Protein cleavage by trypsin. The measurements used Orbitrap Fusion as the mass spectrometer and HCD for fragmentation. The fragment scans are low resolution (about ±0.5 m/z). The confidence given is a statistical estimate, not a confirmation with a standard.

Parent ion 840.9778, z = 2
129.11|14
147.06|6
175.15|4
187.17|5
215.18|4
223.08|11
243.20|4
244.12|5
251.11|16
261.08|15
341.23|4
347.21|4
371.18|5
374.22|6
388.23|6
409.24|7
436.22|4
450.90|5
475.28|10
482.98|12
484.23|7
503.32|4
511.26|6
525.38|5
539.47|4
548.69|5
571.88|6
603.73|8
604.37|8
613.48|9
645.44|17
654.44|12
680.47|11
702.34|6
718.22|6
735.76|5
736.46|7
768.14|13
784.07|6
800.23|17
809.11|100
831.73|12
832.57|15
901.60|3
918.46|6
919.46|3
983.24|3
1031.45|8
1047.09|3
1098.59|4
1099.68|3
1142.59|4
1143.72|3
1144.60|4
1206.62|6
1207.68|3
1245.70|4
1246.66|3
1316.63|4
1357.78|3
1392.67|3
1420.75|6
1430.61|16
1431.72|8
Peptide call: TIRIPVHM[Oxidation]IETINK (confidence 0.99)
PTMs: oxidation on M8
Chemical formula: C74H129N21O21S
Calculated mass: 1679.9393 Da
Intensity explained: 34%
Bonds covered: 10 of 13
Residues whose order the peaks leave open: T1-I2, P5-V6, H7-M8
Interpreted peaks:
- y(1), 147.06
- y(2), 261.08
- y(3), 374.22
- y(4), 475.28
- y(5), 604.37
- b(2), 215.18
- b(3), 371.18
- b(4), 484.23
- b(6), 680.47
- b(8)²⁺, 482.98
- b(10), 1206.62
- b(11)²⁺, 654.44
- b(12), 1420.75
- b(13)²⁺, 768.14
- y(1)-H2O, 129.11
- y(2)-H2O, 243.20
- y(2)-NH3, 244.12
- b(11)-H2O²⁺, 645.44
- a(2), 187.17
- precursor-H2O²⁺, 831.73
- b(10) 13C, 1207.68